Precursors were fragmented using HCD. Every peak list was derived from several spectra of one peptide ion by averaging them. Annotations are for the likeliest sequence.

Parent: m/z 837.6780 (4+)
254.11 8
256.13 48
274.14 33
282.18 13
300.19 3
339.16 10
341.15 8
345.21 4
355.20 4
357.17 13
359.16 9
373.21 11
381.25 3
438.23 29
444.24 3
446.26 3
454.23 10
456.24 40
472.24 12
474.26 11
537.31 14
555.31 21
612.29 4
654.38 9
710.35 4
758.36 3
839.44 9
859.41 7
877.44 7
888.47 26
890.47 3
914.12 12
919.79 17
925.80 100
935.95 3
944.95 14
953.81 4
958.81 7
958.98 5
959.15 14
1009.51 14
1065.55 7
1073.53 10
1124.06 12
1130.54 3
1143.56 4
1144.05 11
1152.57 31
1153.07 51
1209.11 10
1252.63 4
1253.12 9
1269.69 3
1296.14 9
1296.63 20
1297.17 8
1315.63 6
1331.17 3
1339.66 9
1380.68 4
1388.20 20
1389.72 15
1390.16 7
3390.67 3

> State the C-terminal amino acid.
Lysine, K.

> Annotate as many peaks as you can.
888.47  y8
456.24  y12+++
877.44  y15++ +IC[Carbamidomethyl]N
958.98  y16++ +Y
1009.51  y17++ +T
1073.53  y18++ +Q
1124.06  y19++ +T
1152.57  y20++ +G
1209.11  y21++ +L
1252.63  y22++ +S
1296.14  y23++ +S
1339.66  y24++ +S
1388.20  y25++ +P
925.80  y25+++
958.81  y26+++ +V
274.14  b3 +SSV
373.21  b4 +V
474.26  b5 +T
953.81  b27+++
1143.56  y20-H2O++
1144.05  y20-NH3++
1331.17  y24-NH3++
256.13  b3-H2O
355.20  b4-H2O
555.31  b6-H2O
345.21  a4
446.26  a5
282.18  int VVT-H2O
300.19  int VVT
359.16  int PSSS
444.24  int TKVD
472.24  int PSSSL
959.15  y26+++ M+1
1153.07  y20++ M+1
1253.12  y22++ M+1
1296.63  y23++ M+1

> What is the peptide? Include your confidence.
SSVVTVPSSSLGTQTYIC[Carbamidomethyl]NVNHKPSNTKVDK (high, 99%)

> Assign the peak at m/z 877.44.
The peak at m/z 877.44 comes from y15++, that is, the last 15 residues (ICNVNHKPSNTKVDK), charge 2+.